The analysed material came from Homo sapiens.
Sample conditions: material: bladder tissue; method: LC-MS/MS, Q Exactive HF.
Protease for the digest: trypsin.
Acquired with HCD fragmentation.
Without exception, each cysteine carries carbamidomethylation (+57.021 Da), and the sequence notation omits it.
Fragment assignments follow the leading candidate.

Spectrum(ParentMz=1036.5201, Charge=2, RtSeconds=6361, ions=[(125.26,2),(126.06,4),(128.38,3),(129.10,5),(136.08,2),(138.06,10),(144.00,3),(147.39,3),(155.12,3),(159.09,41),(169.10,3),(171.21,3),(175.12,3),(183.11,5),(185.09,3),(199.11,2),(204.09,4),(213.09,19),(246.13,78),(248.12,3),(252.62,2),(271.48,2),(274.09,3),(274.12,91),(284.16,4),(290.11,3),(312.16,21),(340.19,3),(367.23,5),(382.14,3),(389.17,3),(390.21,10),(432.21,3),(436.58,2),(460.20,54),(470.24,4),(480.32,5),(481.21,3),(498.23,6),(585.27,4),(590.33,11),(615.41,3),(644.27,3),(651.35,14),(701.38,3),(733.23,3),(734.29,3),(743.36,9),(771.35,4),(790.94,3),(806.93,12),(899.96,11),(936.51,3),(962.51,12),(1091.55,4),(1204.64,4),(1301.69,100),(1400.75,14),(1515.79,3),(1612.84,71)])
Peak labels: 1301.69: y12; 274.12: b2; 246.13: a2; 1612.84: y15; 460.20: b3; 159.09: W immonium; 312.16: internal-PDV; 213.09: internal-PD; 651.35: y12++; 1400.75: y13; 962.51: y9; 806.93: y15++; 590.33: y6; 899.96: y16++; 390.21: y4; 743.36: a6; 498.23: internal-WPDV; 771.35: b6; 1091.55: y10; 1204.64: y11; 1515.79: y14; 432.21: a3; 340.19: internal-PLE; 175.12: y1; 185.09: internal-PD-CO
Sequence: CLWPDVPLECIVSLGTGR
Confidence: confident, 99%
Modifications: only the fixed ones
Theoretical neutral mass: 2071.0231 Da
Mass error: +1.2 ppm
Matched intensity: 84%
Observed mass: 2071.026 Da